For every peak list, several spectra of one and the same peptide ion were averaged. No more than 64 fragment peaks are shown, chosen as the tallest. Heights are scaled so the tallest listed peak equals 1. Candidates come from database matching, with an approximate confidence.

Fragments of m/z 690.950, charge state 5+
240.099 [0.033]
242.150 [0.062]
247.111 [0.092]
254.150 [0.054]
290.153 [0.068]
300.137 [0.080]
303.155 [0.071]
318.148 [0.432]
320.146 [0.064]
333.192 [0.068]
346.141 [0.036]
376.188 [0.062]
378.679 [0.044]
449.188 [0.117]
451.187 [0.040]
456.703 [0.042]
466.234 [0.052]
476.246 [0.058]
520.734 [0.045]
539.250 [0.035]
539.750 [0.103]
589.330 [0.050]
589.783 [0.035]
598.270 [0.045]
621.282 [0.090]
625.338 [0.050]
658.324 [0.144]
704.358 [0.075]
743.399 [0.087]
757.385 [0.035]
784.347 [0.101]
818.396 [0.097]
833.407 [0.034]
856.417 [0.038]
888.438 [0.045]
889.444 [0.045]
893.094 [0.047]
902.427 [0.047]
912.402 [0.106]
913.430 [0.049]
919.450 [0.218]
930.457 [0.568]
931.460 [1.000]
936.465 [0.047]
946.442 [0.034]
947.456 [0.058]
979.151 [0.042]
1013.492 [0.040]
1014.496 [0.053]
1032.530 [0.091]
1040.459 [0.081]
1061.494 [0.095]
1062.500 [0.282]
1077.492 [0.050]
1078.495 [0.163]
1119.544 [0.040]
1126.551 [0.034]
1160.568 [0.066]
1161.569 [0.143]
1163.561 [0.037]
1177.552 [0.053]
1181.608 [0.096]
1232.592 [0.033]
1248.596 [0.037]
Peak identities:
- b3-NH3, 240.099
- y2, 333.192
- y5, 704.358
- y21(3+), 818.396
- y6, 833.407
- y7-NH3, 913.430
- y7, 930.457
- y8, 1061.494
- y9, 1160.568
Best candidate: GAQQTVNTVVPPSLSAHC[Carbamidomethyl]LKMAVMPEEELWK (0.60); or other (0.40)

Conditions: The sample material stems from Escherichia coli. MS2 fragmentation method: HCD.